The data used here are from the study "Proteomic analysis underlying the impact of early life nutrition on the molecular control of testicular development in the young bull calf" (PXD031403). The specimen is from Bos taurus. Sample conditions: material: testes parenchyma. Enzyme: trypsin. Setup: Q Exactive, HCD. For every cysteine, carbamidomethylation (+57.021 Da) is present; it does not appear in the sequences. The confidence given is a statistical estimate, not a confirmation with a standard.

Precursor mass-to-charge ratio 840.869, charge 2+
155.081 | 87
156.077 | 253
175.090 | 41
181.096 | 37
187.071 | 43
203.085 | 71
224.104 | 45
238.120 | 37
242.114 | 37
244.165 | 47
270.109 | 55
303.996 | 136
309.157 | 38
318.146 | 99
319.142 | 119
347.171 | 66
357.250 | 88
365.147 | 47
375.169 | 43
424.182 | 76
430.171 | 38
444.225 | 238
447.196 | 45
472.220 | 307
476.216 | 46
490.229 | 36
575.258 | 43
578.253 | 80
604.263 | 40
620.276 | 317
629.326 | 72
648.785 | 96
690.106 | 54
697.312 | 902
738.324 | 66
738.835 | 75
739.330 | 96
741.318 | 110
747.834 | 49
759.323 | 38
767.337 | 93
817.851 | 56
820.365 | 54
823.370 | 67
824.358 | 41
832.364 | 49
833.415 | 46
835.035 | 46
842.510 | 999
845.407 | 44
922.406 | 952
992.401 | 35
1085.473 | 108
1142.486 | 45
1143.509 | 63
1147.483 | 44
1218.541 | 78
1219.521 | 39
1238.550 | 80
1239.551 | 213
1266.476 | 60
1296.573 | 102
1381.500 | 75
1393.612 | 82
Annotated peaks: 156.08 -> y1; 319.14 -> y2; 447.20 -> y3; 575.26 -> y4; 738.32 -> y5; 922.41 -> y7; 1085.47 -> y8; 1142.49 -> y9; 1239.55 -> y10; 620.28 -> y10(2+); 1296.57 -> y11; 648.79 -> y11(2+); 1393.61 -> y12; 697.31 -> y12(2+); 747.83 -> y13(2+); 187.07 -> b2; 759.32 -> b8; 430.17 -> y3-NH3; 738.84 -> y13-H2O(2+); 739.33 -> y13-NH3(2+); 767.34 -> y14-H2O(2+); 270.11 -> b3-H2O; 424.18 -> b5-H2O; 578.25 -> b7-H2O; 741.32 -> b8-H2O; 832.36 -> precursor-NH3(2+); 155.08 -> internal PG; 309.16 -> internal PGPG; 318.15 -> internal PGY; 375.17 -> internal GPGY; 472.22 -> internal PGPGY; 476.22 -> internal PSYQ
Possible sequences:
  EGTPGPGYPSYQQYH, confident
Elemental formula: C76H101N19O25 | Monoisotopic mass: 1679.7216 Da | Explained intensity: 62% | Source protein: Mitochondrial import inner membrane translocase subunit Tim17-B (TIMM17B, Q2HJE9) | Location: 158-172 | Species: Bos taurus